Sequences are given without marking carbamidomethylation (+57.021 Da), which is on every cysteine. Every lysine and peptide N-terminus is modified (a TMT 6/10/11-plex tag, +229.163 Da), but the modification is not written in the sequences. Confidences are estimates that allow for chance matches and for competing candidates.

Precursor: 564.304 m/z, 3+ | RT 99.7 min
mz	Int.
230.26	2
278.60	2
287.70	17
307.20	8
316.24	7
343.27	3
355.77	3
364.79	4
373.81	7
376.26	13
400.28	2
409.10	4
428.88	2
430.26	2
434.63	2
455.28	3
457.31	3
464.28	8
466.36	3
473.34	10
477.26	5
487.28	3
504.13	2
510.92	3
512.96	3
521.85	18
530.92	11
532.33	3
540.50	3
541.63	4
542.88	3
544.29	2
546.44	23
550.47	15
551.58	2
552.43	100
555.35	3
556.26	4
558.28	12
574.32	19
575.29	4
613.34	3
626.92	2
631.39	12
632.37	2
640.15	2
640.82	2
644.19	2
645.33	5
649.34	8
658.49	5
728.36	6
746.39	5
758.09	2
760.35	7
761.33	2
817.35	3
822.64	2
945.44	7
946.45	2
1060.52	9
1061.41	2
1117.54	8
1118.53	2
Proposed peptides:
#1 LSGGTDGQDGPTK (confident, 99%)
Mods: only the fixed ones; Matched intensity: 55%; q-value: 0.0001; Species: Rattus norvegicus; Order not shown by the fragments: none
Peak annotations: 287.70 y3++, 316.24 y4++, 343.27 b1+, 373.81 y5++, 376.26 y1+, 430.26 b2+, 464.28 b8-H2O++, 466.36 y7++, 473.34 b8++, 477.26 y2+, 487.28 b3+, 521.85 b9-H2O++, 530.92 b9++, 544.29 b4+, 550.47 b10-H2O++, 556.26 y3-H2O+, 558.28 precursor-H2O+++, 574.32 y3+, 575.29 y3+ isotope, 613.34 y4-H2O+, 631.39 y4+, 632.37 y4+ isotope, 645.33 b5+, 649.34 b12-H2O++, 728.36 y5-H2O+, 746.39 y5+, 760.35 b6+, 761.33 b6+ isotope, 817.35 b7+, 945.44 b8+, 946.45 b8+ isotope, 1060.52 b9+, 1061.41 b9+ isotope, 1117.54 b10+, 1118.53 b10+ isotope

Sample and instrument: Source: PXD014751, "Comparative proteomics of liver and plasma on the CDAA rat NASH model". Organism(s): Rattus norvegicus. Recorded for this sample: strain: Han Wistar (RjHan:WI); time: 12 weeks on diet; diet: CDAA and CSAA animals mixed in one TMT plex. Proteins were subjected to digestion with trypsin. Spectra were acquired by CID fragmentation; the instrument was Orbitrap Fusion Lumos. Low-resolution MS/MS; allow 0.5 m/z on fragment masses.